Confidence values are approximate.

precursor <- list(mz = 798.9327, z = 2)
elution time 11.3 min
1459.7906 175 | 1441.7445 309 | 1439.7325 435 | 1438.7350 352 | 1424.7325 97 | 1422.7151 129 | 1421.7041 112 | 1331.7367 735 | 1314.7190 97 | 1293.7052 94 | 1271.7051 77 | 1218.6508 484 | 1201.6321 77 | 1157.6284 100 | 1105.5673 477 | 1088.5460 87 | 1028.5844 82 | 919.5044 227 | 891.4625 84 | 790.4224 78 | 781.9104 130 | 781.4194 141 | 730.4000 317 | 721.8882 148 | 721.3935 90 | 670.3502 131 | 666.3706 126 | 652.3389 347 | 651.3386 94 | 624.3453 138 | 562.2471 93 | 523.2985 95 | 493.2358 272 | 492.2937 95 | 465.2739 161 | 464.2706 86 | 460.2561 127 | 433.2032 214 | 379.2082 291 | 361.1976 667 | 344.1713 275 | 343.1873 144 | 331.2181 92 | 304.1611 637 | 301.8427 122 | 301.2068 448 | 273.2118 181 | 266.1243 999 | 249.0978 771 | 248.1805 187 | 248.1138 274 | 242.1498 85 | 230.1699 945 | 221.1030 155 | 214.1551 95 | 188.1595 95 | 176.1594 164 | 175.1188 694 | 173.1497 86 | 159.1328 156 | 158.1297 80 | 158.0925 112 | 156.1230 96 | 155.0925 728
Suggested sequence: HQLLGEK(tmt)EEER
Confidence: firm
Alternatives: none
Mods: a TMT 6/10/11-plex tag on K7
Formula: C65[13C]4H114N19[15N]O23
Calculated monoisotopic mass: 1595.8470 Da
Matched intensity: 59%
Protein: glutathione transferase (B3VDE4)
Fragment ions:
- 158.0925: y1-NH3
- 175.1188: y1
- 214.1551: internal QL-CO
- 230.1699: whole tag
- 242.1498: internal QL
- 248.1138: b2-H2O
- 249.0978: b2-NH3
- 266.1243: b2
- 304.1611: y2
- 361.1976: b3-H2O
- 379.2082: b3
- 433.2032: y3
- 460.2561: y5 2+
- 492.2937: b4
- 562.2471: y4
- 666.3706: y9 2+
- 721.3935: y10-H2O 2+
- 721.8882: y10-NH3 2+
- 730.4000: y10 2+
- 790.4224: precursor-NH3 2+
- 919.5044: y5
- 1088.5460: y7-NH3
- 1105.5673: y7
- 1201.6321: y8-NH3
- 1218.6508: y8
- 1293.7052: b9
- 1314.7190: y9-NH3
- 1331.7367: y9
- 1459.7906: y10

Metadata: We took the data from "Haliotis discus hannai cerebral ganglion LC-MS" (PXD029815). Taxonomy: Haliotis discus hannai. Recorded for this sample: run type: fraction series; material: cerebral ganglion; time of day: 00:00 (group D) and 12:00 (group L) mixed in TMT set. The peptides result from digestion with trypsin. Fragmentation: HCD; instrument: LTQ FT.